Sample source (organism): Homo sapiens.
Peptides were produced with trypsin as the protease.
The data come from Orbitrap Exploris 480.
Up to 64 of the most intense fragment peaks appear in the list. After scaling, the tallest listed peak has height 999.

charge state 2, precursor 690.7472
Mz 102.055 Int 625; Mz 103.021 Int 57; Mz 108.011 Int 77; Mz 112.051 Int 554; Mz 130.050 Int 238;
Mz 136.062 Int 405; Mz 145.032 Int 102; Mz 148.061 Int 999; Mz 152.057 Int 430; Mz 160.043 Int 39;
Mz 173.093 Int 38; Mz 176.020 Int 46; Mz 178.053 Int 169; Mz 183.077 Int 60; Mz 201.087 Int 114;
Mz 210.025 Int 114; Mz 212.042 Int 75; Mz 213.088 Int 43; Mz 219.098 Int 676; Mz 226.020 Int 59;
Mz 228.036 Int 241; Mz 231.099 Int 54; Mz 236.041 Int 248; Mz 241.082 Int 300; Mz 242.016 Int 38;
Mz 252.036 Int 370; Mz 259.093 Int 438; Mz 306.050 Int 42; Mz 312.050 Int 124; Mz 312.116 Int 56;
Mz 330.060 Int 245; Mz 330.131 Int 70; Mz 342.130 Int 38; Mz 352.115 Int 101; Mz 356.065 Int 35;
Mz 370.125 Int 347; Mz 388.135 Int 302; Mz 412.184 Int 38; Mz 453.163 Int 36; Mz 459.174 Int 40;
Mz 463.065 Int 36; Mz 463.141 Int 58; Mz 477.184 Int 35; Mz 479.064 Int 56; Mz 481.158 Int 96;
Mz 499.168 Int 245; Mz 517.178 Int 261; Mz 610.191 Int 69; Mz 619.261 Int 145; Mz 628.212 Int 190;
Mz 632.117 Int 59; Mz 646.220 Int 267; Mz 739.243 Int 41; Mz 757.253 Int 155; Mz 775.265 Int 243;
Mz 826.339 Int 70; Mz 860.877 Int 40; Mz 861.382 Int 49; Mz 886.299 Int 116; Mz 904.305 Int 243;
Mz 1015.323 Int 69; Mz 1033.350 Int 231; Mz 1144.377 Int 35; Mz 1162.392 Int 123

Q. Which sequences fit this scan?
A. EEEEEEEEEAE (very high, 99%)

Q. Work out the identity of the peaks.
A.
102.055	a1
130.050	y1-H2O
148.061	y1
201.087	y2-H2O
219.098	y2
231.099	a2
241.082	b2-H2O
259.093	b2
330.131	y3-H2O
370.125	b3-H2O
388.135	b3
459.174	y4-H2O
477.184	y4
499.168	b4-H2O
517.178	b4
628.212	b5-H2O
646.220	b5
757.253	b6-H2O
775.265	b6
886.299	b7-H2O
904.305	b7
1033.350	b8
1144.377	b9-H2O
1162.392	b9

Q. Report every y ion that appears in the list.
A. y1, y2 and y4.